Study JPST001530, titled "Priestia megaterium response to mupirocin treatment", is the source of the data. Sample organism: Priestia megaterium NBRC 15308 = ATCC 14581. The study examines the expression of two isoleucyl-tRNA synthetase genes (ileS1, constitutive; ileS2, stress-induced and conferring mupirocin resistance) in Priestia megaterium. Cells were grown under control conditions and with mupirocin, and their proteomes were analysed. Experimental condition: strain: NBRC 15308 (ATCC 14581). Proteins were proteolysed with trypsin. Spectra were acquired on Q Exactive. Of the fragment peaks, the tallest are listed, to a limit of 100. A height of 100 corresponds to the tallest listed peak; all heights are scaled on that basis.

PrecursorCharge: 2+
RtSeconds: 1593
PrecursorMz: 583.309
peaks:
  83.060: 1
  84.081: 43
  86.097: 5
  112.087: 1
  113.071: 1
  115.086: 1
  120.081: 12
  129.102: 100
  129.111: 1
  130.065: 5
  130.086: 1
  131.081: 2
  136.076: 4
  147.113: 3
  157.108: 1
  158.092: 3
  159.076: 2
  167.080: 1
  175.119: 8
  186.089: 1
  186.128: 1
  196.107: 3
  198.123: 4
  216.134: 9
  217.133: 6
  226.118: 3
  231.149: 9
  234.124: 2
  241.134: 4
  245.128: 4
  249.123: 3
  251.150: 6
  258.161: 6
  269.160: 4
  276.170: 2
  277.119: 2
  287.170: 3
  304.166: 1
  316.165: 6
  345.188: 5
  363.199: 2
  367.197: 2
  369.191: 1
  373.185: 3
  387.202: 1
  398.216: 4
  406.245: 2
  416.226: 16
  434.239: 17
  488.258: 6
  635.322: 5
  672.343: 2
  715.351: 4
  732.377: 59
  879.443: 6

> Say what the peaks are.
84.081 -> imm K-NH3; 112.087 -> imm R-NH3; 120.081 -> imm F; 131.081 -> a2; 157.108 -> y1-H2O; 158.092 -> y1-NH3; 159.076 -> b2; 175.119 -> y1; 269.160 -> b3-H2O; 287.170 -> b3; 316.165 -> PFA internal; 363.199 -> SKF internal; 387.202 -> PFAA internal; 406.245 -> a4; 416.226 -> b4-H2O; 434.239 -> b4; 488.258 -> y5; 635.322 -> y6; 715.351 -> y7-NH3; 732.377 -> y7; 879.443 -> y8

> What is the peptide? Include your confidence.
- ASKFPFAANGR 0.99

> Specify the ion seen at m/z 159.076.
That's b2 at m/z 159.076, in other words the first 2 residues (AS), charge 1+.

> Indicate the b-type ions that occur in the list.
b2, b3 and b4.

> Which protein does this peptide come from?
Dihydrolipoyl dehydrogenase (lpdA, A0A0B6AH20), residues 378 to 388.